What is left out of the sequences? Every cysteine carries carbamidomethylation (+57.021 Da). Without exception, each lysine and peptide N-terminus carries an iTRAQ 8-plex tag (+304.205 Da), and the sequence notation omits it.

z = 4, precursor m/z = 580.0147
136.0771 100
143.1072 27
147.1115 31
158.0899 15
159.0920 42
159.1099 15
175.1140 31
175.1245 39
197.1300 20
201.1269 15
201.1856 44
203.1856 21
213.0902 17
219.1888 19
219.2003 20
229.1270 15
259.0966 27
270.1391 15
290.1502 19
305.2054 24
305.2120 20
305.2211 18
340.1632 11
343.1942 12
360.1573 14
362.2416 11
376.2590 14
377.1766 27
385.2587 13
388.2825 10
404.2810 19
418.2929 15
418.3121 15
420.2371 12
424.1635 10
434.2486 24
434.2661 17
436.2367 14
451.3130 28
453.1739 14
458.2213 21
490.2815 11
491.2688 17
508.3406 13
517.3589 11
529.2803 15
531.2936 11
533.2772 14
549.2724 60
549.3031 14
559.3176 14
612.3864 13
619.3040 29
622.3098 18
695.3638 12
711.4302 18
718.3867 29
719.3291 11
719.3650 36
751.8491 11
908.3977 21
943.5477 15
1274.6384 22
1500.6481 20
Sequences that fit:
* EDYTDDWRDVVELSDR [0.99]
PTMs: only the fixed ones | Molecular formula: C92[13C]7H149N26[15N]O37 | Intensity explained: 33% | Bonds covered: 8 of 15 | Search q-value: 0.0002 | Stretches of unproven order: Y3-D6, W7-D9, E12-L13, D15-R16
Peak annotations:
136.0771,Imm-Y
158.0899,y1-NH3
159.0920,Imm-W
290.1502,y2
305.2120,cleaved tag
360.1573,y3-NH3
377.1766,y3
434.2486,b1
458.2213,y8-NH3^2
549.2724,b2
619.3040,y5
718.3867,y6
1274.6384,y10
1500.6481,b9

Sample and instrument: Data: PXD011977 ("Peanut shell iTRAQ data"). Species sampled: Arachis hypogaea. Conditions of this sample: run type: fraction series; material: shell; extract: high-pH reversed-phase peptide fraction; itraq channels: mixed treatment conditions. The peptides come from proteins digested with trypsin. The measurements were made on TripleTOF 5600.